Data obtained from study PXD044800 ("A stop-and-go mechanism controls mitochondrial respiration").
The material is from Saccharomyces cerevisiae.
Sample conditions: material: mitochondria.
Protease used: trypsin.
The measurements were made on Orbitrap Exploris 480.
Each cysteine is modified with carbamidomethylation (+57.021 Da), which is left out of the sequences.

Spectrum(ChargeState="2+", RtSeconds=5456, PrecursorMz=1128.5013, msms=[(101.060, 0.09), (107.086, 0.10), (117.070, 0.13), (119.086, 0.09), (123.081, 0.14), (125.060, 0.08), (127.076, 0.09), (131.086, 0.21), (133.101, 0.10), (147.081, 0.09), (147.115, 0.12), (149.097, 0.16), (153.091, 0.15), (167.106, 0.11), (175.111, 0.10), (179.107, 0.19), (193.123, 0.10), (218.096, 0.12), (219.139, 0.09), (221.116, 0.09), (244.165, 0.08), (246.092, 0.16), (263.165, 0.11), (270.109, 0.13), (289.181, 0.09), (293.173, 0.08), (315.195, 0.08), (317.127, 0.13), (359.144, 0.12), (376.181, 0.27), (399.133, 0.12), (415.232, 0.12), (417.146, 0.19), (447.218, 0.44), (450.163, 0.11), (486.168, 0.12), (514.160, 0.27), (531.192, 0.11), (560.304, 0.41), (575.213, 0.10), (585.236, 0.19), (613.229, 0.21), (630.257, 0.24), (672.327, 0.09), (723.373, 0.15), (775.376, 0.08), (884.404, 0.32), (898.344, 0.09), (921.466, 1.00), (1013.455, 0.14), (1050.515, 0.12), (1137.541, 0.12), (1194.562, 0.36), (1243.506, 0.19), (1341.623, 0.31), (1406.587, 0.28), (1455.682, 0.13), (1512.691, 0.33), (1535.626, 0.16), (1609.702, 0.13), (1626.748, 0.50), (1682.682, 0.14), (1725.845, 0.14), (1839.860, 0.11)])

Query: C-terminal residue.
The residue is lysine (K).

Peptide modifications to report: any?
Yes, specifically oxidation on M4.

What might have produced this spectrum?
1. DGPM[+15.9949]NVNGNFGSEPTYLANDK [high, 99%]

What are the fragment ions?
y1 at 147.115, y3 at 376.181, y4 at 447.218, y5 at 560.304, y6 at 723.373, y8 at 921.466, y9 at 1050.515, y10 at 1137.541, y11 at 1194.562, y12 at 1341.623, y13 at 1455.682, y14 at 1512.691, y15 at 1626.748, y17 at 1839.860, b3 at 270.109, b4 at 417.146, b5 at 531.192, b6 at 630.257, y15-17 at 1609.702, b4-18 at 399.133, b5-17 at 514.160, b6-17 at 613.229, b9-17 at 898.344
Probable co-eluting peptide: NMAEEFEYDDEPDEQGNPK, 2+, precursor 1128.95. Ions: y2 at 244.165, b2 at 246.092, b3 at 317.127, y4 at 415.232, b5 at 575.213, y6 at 672.327, y9 at 1013.455, y11 at 1243.506, y14 at 1682.682